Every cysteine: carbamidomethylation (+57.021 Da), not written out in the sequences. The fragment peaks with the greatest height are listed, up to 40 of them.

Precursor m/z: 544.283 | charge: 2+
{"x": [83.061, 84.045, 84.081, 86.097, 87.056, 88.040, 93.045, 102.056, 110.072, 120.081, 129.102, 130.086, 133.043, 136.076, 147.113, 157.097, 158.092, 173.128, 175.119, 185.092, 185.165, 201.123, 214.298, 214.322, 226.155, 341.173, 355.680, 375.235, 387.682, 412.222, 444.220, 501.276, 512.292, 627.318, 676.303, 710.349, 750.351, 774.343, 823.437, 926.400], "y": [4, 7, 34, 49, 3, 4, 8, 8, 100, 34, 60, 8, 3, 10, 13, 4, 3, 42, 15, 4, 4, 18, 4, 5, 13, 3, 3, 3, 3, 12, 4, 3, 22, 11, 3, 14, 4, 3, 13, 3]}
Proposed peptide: SLLM(+15.99)DHVTR - near certain
Modifications: oxidation on M4
Theoretical neutral mass: 1086.5492 Da
Intensity explained: 54%
Cleavages seen: 6 of 8
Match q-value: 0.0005
Neutral mass: 1086.551 Da
Residues whose order the peaks leave open: S1-L2, V7-T8
Marked peaks: immonium L/I 86.097 | immonium D 88.040 | immonium H 110.072 | y_1-NH3 158.092 | a_2 173.128 | y_1 175.119 | b_2 201.123 | y_6-CH4SO 2+ 355.680 | y_3 375.235 | y_6 2+ 387.682 | y_7-CH4SO 2+ 412.222 | y_7 2+ 444.220 | y_4 512.292 | y_5 627.318 | y_6 774.343 | y_7-CH4SO 823.437

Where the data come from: Source species: Dreissena polymorpha. Cleavage enzyme: trypsin. The peptides were measured on Q Exactive HF.